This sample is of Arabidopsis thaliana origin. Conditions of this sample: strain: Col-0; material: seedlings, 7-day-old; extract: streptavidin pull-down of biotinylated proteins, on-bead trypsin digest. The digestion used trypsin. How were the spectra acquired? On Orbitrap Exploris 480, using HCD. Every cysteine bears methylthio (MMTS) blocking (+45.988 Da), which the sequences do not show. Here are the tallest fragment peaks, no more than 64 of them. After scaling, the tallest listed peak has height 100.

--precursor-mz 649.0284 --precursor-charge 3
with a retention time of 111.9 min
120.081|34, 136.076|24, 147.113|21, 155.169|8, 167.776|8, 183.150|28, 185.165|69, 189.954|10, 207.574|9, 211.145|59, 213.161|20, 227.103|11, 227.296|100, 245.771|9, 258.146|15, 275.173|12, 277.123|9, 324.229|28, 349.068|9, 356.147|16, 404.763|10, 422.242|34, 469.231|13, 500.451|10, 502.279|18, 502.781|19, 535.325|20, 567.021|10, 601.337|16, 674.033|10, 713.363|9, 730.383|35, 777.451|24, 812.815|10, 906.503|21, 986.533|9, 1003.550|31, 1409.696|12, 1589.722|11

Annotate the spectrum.
147.113 = y1 +K, 275.173 = y2 +Q, 422.242 = y3 +F, 535.325 = y4 +L, 777.451 = y6 +EI, 906.503 = y7 +E, 1003.550 = y8 +P, 502.279 = y8++, 1409.696 = y11 +YNE, 213.161 = b2 +VI, 258.146 = y2-NH3, 185.165 = a2, 183.150 = internal-IP-CO, 211.145 = internal-IP, 227.103 = internal-EP, 324.229 = internal-IPL, 356.147 = internal-EPE, 469.231 = internal-PEEI, 601.337 = internal-PLIYN, 730.383 = internal-PLIYNE, 120.081 = Imm-F, 136.076 = Imm-Y, 502.781 = y8++ isotope

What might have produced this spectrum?
VIPLIYNEPEEILFQK
Match confidence: 0.99